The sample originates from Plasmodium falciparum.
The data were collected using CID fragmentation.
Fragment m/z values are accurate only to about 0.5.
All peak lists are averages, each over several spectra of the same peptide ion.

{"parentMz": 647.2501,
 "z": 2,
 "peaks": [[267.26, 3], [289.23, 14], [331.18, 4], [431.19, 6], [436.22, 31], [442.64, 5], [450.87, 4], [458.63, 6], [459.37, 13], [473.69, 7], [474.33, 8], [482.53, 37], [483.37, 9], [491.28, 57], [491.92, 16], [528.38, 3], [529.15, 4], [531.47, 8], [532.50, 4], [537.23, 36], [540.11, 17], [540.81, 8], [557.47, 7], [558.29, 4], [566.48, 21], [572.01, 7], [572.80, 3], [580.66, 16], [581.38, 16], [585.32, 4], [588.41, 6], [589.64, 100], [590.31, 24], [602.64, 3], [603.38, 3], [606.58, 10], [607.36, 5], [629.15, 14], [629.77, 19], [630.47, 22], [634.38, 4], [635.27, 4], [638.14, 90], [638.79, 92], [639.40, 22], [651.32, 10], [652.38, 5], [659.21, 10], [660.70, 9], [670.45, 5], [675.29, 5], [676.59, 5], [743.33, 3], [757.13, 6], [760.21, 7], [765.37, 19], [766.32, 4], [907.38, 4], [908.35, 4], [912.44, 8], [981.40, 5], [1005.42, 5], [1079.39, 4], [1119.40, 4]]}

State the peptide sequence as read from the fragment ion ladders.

The precursor ion (m/z 647.2501, charge 2+) has a neutral mass of 1292.486 Da.

y ladder (C-terminus first), start = water + proton (19.018):
y2 289.23: +270.21 = a gap, perhaps N + R
y3 436.22: +146.99 = F
y4 537.23: +101.01 = T
y5 651.32: +114.09 = N
y6 765.37: +114.05 = N
y7 912.44: +147.07 = maybe F, or M(+15.99)
y(n) 1079.39: +166.95 = a gap that this step does not resolve
Interval from the last y ion to the full peptide (MH+): 214.10 = a gap, perhaps D + V, or L/I + T

b ladder (N-terminus first), start = proton (1.007):
b(n) 529.15: +528.14 = a gap that this step does not resolve
b(n) 757.13: +227.98 = a gap, perhaps D + L/I, or E + V, or M + P, or N + N
b(n) 1005.42: +248.29 = a gap, perhaps F + T, or M(+15.99) + T
b(n) 1119.40: +113.98 = N
Gap between the last b ion and the whole peptide (MH+, less water): 156.08 = R

Together the steps give <gap 214.10><gap 166.95><gap 147.07>NNTFNR, with each open stretch written as its mass.

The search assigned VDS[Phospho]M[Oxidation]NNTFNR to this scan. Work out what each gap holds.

The gap of 214.10 is VD, calculated 214.095.
The gap of 166.95 is S[Phospho], calculated 166.998.
The gap of 147.07 is M[Oxidation], calculated 147.035.
Calculated mass 1292.486 Da; observed 1292.486 Da.

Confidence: 0.99
What each peak is:
ion	m/z
y2+	289.23
b4-H3PO4+	431.19
y3+	436.22
y8-H3PO4++	491.28
b4+	529.15
y4+	537.23
y8++	540.11
y5-NH3+	634.38
prec-H2O++	638.14
y5+	651.32
y5+ isotope	652.38
b6-H3PO4+	659.21
b6+	757.13
b7-H3PO4+	760.21
y6+	765.37
y6+ isotope	766.32
b8-H3PO4+	907.38
y7+	912.44
y8-H3PO4+	981.40
b8+	1005.42
y8+	1079.39
b9+	1119.40